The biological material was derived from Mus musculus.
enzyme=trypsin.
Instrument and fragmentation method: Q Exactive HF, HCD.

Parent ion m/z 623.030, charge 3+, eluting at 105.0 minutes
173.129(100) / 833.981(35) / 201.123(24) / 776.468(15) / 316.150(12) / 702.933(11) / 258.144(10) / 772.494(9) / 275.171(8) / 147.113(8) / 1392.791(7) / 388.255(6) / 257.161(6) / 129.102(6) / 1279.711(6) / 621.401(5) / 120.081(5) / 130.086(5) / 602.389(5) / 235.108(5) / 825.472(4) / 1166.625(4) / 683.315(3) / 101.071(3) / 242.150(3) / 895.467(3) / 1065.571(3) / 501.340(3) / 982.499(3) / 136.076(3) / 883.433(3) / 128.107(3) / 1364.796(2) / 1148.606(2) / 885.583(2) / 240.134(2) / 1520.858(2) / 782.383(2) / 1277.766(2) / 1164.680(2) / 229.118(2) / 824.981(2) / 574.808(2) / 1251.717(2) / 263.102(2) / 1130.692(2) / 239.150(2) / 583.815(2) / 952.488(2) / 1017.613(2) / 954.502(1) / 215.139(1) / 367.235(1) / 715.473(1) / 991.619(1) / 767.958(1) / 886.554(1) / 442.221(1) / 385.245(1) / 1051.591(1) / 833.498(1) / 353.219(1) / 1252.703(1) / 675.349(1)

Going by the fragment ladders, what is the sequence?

A neutral mass of 1866.068 Da follows from the precursor at m/z 623.030 with charge 3+.

The y series goes from the C-terminus, and its starting value is water plus a proton (19.018):
y1 147.113: +128.095 = K
y2 275.171: +128.058 = Q
y3 388.255: +113.084 = L/I
y4 501.340: +113.085 = L/I
y5 602.389: +101.049 = T
y6 715.473: +113.084 = L/I
y7 772.494: +57.021 = G
y8 885.583: +113.089 = L/I
The gap from the last y ion to the whole peptide (MH+) is 981.49, which corresponds to unidentified residues

Reading the b ions from the N-terminus, with a proton (1.007) as the start:
b2 201.123: +200.116 = possibly L/I + S, or T + V (order not shown)
b3 316.150: +115.027 = D
b 883.433: +567.283 = unidentified residues
b 982.499: +99.066 = V

Partial sequence: (200.116 Da)D(567.283 Da)VLGLTLLQK. I and L are not distinguished.

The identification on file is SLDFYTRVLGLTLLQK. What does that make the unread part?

SL weighs 200.116, for the gap of 200.116.
FYTR weighs 567.281, for the gap of 567.283.
Calculated mass 1866.061 Da; observed 1866.068 Da.

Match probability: 99%
Peak annotations: y_1 147.11; y_2 275.17; y_3 388.26; y_4 501.34; y_5 602.39; y_6 715.47; y_7 772.49; y_8 885.58; y_11²⁺ 621.40; y_12²⁺ 702.93; y_13²⁺ 776.47; y_14²⁺ 833.98; b_2 201.12; b_3 316.15; b_7 883.43; b_7²⁺ 442.22; b_8 982.50; y_1-H2O 129.10; y_1-NH3 130.09; y_2-H2O 257.16; y_2-NH3 258.14; y_13-NH3²⁺ 767.96; y_14-H2O²⁺ 824.98; y_14-NH3²⁺ 825.47; a_2 173.13; a_8 954.50; internal-LT 215.14; internal-LD 229.12; internal-DF-CO 235.11; internal-LQ 242.15; internal-DF 263.10; internal-LGLT 385.25; Imm-Q 101.07; Imm-F 120.08; Imm-Y 136.08